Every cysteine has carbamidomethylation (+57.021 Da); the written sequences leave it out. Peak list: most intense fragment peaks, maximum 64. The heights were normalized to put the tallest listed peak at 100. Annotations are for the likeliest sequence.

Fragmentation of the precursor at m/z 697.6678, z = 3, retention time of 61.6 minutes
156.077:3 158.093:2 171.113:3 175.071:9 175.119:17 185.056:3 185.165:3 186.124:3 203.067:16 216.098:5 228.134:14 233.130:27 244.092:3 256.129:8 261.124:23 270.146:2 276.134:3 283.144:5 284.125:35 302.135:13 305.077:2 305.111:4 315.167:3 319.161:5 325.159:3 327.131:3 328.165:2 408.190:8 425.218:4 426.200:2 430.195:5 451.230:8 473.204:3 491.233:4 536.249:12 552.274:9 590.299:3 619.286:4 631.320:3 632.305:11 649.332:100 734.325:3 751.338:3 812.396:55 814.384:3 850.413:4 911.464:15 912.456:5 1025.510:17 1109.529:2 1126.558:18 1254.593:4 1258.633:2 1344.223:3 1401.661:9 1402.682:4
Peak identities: 175.119 y1, 451.230 y3, 552.274 y4, 649.332 y5, 812.396 y6, 911.464 y7, 1025.510 y8, 1126.558 y9, 203.067 b2, 302.135 b3, 430.195 b4, 158.093 y1-NH3, 631.320 y5-H2O, 632.305 y5-NH3, 1109.529 y9-NH3, 185.056 b2-H2O, 284.125 b3-H2O, 175.071 a2, 216.098 int(TN), 228.134 int(VQ), 233.130 int(PY-CO), 261.124 int(PY), 276.134 int(FQ), 315.167 int(SVQ), 408.190 int(PYF), 536.249 int(QPYF), 751.338 int(PYFQTN)
Possible peptides: {"DSVQPYFQTNVYPTFER": "firm, 99%"}
Modifications: none
Elemental formula: C96H135N23O30
Theoretical neutral mass: 2089.9745 Da
Precursor mass error: +3.4 ppm
Matched intensity: 81%
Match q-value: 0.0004
Protein: Uncharacterized protein (SMACR_05922, A0A8S9A0C2)
Position in protein: 246-262
Residues whose order the peaks leave open: D1-S2, P5-Q8, F15-E16

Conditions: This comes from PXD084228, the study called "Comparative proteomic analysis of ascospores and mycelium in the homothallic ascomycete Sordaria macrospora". Material from Sordaria macrospora was analysed. Cleavage enzyme: trypsin. How were the spectra acquired? On Q Exactive HF, using HCD.